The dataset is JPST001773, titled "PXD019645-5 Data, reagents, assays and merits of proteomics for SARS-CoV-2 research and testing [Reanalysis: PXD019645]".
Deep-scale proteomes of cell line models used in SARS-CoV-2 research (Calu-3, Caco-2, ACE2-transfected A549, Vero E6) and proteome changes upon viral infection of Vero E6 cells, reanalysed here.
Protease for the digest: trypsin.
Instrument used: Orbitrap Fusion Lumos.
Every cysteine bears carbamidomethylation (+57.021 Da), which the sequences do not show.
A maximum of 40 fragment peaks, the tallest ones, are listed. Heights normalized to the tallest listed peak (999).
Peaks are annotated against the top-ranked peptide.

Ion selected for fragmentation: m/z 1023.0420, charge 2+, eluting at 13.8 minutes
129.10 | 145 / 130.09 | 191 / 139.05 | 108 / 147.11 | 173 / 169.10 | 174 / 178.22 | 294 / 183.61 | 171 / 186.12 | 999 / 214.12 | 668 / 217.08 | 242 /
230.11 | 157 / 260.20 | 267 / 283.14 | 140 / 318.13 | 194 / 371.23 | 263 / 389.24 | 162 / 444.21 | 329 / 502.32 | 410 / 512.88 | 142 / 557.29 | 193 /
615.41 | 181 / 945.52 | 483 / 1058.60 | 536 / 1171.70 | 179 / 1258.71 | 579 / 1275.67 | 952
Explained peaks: 147.11 -> y1 +K; 260.20 -> y2 +L; 389.24 -> y3 +E; 502.32 -> y4 +L; 615.41 -> y5 +I; 945.52 -> y8 +SDQ; 1058.60 -> y9 +L; 1171.70 -> y10 +L; 214.12 -> b2 +NV; 129.10 -> y1-18; 130.09 -> y1-17; 371.23 -> y3-18; 283.14 -> b3-18; 186.12 -> a2; 217.08 -> int SE; 230.11 -> int TQ; 318.13 -> int SET; 444.21 -> int LSDQ
Ranked matches:
* NVSETQQSLLSDQILELK (99%)
Modified residues: none; Formula: C87H149N23O33; Calculated mass: 2044.0688 Da; Error: +0.3 ppm; Matched intensity: 69%; Bonds covered: 9 of 17